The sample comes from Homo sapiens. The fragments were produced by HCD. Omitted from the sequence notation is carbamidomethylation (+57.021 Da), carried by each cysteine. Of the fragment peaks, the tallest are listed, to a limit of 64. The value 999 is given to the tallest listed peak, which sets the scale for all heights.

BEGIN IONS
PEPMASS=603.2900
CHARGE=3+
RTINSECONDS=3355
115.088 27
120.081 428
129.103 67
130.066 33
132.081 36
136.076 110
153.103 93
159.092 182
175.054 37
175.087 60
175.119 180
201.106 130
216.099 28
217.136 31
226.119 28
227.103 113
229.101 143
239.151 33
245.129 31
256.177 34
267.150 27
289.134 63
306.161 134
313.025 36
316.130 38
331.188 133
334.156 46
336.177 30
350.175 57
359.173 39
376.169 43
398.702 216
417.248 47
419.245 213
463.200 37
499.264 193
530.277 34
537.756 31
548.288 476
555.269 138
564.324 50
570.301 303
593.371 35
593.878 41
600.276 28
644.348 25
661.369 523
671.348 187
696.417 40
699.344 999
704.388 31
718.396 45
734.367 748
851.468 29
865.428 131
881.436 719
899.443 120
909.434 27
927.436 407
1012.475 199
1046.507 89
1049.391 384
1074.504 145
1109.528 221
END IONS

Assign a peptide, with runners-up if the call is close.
{"VRQDAEPMFWEIMR": "secure"}

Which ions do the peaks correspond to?
y1 = 175.119 | y2 = 306.161 | y3 = 419.245 | y4 = 548.288 | y5 = 734.367 | y6 = 881.436 | y7 = 1012.475 | y8 = 1109.528 | y8++ = 555.269 | b2 = 256.177 | b4 = 499.264 | b5 = 570.301 | b6 = 699.344 | b6++ = 350.175 | b7++ = 398.702 | b8 = 927.436 | b9 = 1074.504 | b9++ = 537.756 | y2-NH3 = 289.134 | y4-H2O = 530.277 | y5-NH3++ = 359.173 | b2-NH3 = 239.151 | b8-H2O = 909.434 | a6 = 671.348 | a8 = 899.443 | a9 = 1046.507 | PM-CO internal = 201.106 | EP internal = 227.103 | PM internal = 229.101 | WE internal = 316.130 | FW internal = 334.156 | PMF internal = 376.169 | FWE internal = 463.200 | imm F = 120.081 | imm W = 159.092

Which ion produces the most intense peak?
m/z 699.344, ion b6, the first 6 residues (VRQDAE), charge 1+.

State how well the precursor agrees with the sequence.
Theory gives m/z 603.2921; the error is then -3.5 ppm.